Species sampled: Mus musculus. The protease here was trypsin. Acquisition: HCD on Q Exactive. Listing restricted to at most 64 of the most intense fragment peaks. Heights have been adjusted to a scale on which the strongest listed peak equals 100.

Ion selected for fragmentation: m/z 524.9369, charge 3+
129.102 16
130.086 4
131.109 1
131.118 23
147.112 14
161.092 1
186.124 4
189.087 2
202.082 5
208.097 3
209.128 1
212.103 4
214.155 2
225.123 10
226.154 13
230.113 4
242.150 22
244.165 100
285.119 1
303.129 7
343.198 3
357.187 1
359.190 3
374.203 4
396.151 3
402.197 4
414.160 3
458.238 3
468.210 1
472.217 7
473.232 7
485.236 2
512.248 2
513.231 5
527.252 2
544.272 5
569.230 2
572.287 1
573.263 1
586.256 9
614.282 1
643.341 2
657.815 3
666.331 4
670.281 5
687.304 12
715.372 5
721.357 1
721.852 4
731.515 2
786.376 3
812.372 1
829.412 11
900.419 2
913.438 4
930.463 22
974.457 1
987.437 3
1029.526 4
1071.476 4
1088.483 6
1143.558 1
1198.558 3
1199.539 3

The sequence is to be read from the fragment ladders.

The precursor is at m/z 524.9369, its charge is 3+, and its neutral mass is 1571.789 Da.

The y ladder begins at 19.018 (water plus a proton) and is read from the C-terminus:
y1 147.112: +128.094 = K
y2 244.165: +97.053 = P
y3 359.190: +115.025 = D
y4 473.232: +114.042 = N
y ion 715.372: +242.140 = a gap, perhaps E + L/I, or K + N
y ion 829.412: +114.040 = N
y ion 930.463: +101.051 = T
y ion 1029.526: +99.063 = V
y ion 1143.558: +114.032 = N
Difference between MH+ and the last y ion: 429.24 = unidentified residues

b series, N-terminal residue first, counted from a proton (1.007):
b2 242.150: +241.143 = a gap, perhaps L/I + Q
b3 343.198: +101.048 = T
b5 544.272: +201.074 = a gap, perhaps N + S
b6 643.341: +99.069 = V

Joining the ladders at b 343.198 and y 1143.558: 87.05 = S

These singly charged ions give only part of the sequence: [gap 241.143]TSNVTN[gap 242.140]NDPK.

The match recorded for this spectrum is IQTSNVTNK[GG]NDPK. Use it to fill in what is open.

Gap 241.143 -> IQ (241.143)
Gap 242.140 -> K[GG] (242.138)
Calculated mass 1571.790 Da; observed 1571.789 Da.

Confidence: 99%
Peaks accounted for: 129.10 is y1-H2O, 130.09 is y1-NH3, 147.11 is y1, 161.09 is TS-CO internal, 189.09 is TS internal, 202.08 is SN internal, 212.10 is QT-H2O internal, 214.16 is a2, 225.12 is b2-NH3, 226.15 is y2-H2O, 230.11 is QT internal, 242.15 is b2, 244.17 is y2, 285.12 is TSN-H2O internal, 303.13 is TSN internal, 343.20 is b3, 357.19 is NK[GG] internal, 359.19 is y3, 402.20 is TSNV internal, 458.24 is TNK[GG] internal, 472.22 is K[GG]ND internal, 473.23 is y4, 527.25 is b5-NH3, 544.27 is b5, 572.29 is y9++, 586.26 is NK[GG]ND internal, 643.34 is b6, 657.82 is y11-NH3++, 666.33 is y11++, 715.37 is y5, 721.36 is y12-H2O++, 721.85 is y12-NH3++, 829.41 is y6, 913.44 is y7-NH3, 930.46 is y7, 1029.53 is y8, 1143.56 is y9